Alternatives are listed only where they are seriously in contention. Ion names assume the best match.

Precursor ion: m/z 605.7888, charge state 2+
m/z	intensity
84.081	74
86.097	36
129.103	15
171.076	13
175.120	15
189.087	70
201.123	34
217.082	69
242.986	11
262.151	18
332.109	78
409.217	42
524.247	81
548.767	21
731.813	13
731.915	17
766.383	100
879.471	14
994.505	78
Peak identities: 175.120: y1 +R | 262.151: y2 +S | 409.217: y3 +F | 524.247: y4 +D | 766.383: y5 +K[+114.0429] | 879.471: y6 +I | 994.505: y7 +D | 217.082: b2 +SE | 332.109: b3 +D | 189.087: a2 | 86.097: Imm-L/I
Candidate peptides:
1. SEDIK[+114.0429]DFSR, 99%
Modifications: a diglycine remnant of ubiquitin on K5 | Calculated monoisotopic mass: 1209.5626 Da | Precursor mass error: +0.4 ppm | Intensity explained: 75% | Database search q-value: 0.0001 | Source protein: Disintegrin and metalloproteinase domain-containing protein 17 (Adam17, Q9Z0F8) | Protein positions: 169-177 | Taxon: Mus musculus | Measured neutral mass: 1209.563 Da | Stretches of unproven order: S1-E2

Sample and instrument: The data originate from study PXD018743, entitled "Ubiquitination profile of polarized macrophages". Origin (species): Mus musculus. Recorded for this sample: material: macrophages; treatment: vehicle (PBS); extract: K-ε-GG ubiquitin remnant peptide enrichment. Protease for the digest: trypsin. The instrument was Q Exactive, and the fragmentation method was HCD.